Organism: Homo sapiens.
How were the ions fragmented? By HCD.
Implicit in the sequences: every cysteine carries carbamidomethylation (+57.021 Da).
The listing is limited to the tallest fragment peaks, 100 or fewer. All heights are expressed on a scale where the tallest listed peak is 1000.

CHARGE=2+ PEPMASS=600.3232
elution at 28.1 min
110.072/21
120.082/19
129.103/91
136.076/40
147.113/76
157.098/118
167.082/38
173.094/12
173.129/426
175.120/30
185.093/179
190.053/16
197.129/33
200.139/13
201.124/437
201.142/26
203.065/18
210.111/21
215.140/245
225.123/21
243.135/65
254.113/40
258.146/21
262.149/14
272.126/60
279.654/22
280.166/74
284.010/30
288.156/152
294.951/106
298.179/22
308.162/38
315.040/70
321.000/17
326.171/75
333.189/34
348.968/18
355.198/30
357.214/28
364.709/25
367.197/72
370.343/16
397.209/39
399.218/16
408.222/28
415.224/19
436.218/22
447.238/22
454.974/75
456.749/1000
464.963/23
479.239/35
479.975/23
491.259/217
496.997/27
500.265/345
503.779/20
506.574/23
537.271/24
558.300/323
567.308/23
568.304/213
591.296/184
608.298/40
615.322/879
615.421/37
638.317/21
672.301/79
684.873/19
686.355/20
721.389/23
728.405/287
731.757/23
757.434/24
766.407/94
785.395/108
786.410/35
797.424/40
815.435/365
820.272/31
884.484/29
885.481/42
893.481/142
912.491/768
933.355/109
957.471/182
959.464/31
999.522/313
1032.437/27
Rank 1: SLSPSLGPQASR [99%]
Formula: C50H86N16O18
Calculated mass: 1198.6306 Da
Mass error: +1.0 ppm
Share of listed intensity explained: 69%
From protein: Protein FAM53C (FAM53C, Q9NYF3)
Residues: 232-243
Measured neutral mass: 1198.632 Da
Fragment annotation:
  157.098 int SP-CO
  167.082 int SP-H2O
  173.129 a2
  175.120 y1
  185.093 int SP
  201.124 b2
  254.113 int SPS-H2O
  258.146 int SLG
  262.149 y2
  272.126 int SPS
  280.166 int LSP-H2O
  288.156 b3
  298.179 int LSP
  308.162 y6++
  333.189 y3
  355.198 int PSLG
  364.709 y7++
  367.197 b4-H2O
  399.218 y8-H2O++
  408.222 y8++
  456.749 y9++
  491.259 y10-H2O++
  500.265 y10++
  558.300 y5
  567.308 b6-H2O
  615.322 y6
  721.389 b8-H2O
  728.405 y7
  797.424 y8-H2O
  815.435 y8
  912.491 y9
  999.522 y10